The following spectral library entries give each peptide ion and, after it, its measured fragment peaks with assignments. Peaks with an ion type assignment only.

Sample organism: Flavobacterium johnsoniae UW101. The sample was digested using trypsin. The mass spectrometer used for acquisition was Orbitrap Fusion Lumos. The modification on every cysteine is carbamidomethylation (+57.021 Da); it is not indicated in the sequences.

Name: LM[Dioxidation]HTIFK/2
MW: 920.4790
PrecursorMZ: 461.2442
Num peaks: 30
110.070 630 Imm-H
120.080 632 Imm-F
129.101 999 y1-H2O
130.085 743 y1-NH3
147.112 968 y1
221.102 159 int(HT-H2O)
239.113 587 int(HT)
249.125 563 a2
276.168 207 y2-H2O
277.120 442 b2
294.180 847 y2
301.095 534 int(M[Dioxidation]H)
314.183 132 y5-H2O²⁺
323.188 331 y5²⁺
334.186 150 int(HTI-H2O)
352.196 275 int(HTI)
384.132 325 int(M[Dioxidation]HT-H2O)
402.142 385 int(M[Dioxidation]HT)
404.703 335 y6²⁺
407.263 310 y3
414.178 340 b3
497.215 831 b4-H2O
499.264 240 int(HTIF)
508.310 504 y4
515.226 742 b4
610.299 376 b5-H2O
627.358 371 y5-H2O
628.309 185 b5
645.368 833 y5
808.398 629 y6
Conf.: probable